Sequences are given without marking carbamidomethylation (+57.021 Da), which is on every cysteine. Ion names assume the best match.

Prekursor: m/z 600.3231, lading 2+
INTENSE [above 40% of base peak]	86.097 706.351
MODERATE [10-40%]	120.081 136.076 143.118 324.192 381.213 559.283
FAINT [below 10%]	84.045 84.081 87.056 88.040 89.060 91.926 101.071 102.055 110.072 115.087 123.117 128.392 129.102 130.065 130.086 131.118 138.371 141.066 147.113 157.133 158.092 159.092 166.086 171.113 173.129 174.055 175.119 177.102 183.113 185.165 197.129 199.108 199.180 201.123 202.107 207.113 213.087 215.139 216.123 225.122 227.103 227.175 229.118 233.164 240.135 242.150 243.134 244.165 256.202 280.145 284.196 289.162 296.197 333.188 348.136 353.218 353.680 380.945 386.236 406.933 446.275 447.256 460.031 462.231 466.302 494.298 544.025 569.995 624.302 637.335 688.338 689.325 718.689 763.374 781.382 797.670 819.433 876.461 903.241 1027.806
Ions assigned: a1 at 84.045, imm(L/I) at 86.097, imm(Q) at 101.071, imm(E) at 102.055, imm(F) at 120.081, internal-LG-CO at 143.118, y1-NH3 at 158.092, internal-LG at 171.113, y1 at 175.119, a2 at 183.113, internal-PE-CO at 199.108, internal-PE at 227.103, y5++ at 280.145, internal-LGI at 284.196, a3 at 296.197, b3 at 324.192, y3 at 333.188, a4 at 353.218, y6++ at 353.680, b4 at 381.213, y4 at 462.231, a5 at 466.302, b5 at 494.298, y5 at 559.283, y6-H2O at 688.338, y6-NH3 at 689.325, y6 at 706.351, y7 at 819.433, y8 at 876.461
Hits:
* [Gln->pyro-Glu]-QVLGIFPEGTR - 98%
PTMs: cyclisation to pyroglutamate on the N-terminus; Error: -2.5 ppm; Backbone bonds with an ion: 7 of 10; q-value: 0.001; Protein match: Phospholipid/glycerol acyltransferase (TEPIRE1_1455, F4LUW3); Residues: 104-114; Taxon: Tepidanaerobacter acetatoxydans; Observed mass: 1198.632 Da

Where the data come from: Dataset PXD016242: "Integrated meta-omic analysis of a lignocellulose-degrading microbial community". Sample details: organism: SEM1b microbial consortium (Ruminiclostridium thermocellum, Coprothermobacter proteolyticus, Methanothermobacter thermautotrophicus and others); material: cells from culture; medium: spruce cellulose medium; time: 13 h. Digest: trypsin. The instrument was Q Exactive, and the fragmentation method was HCD.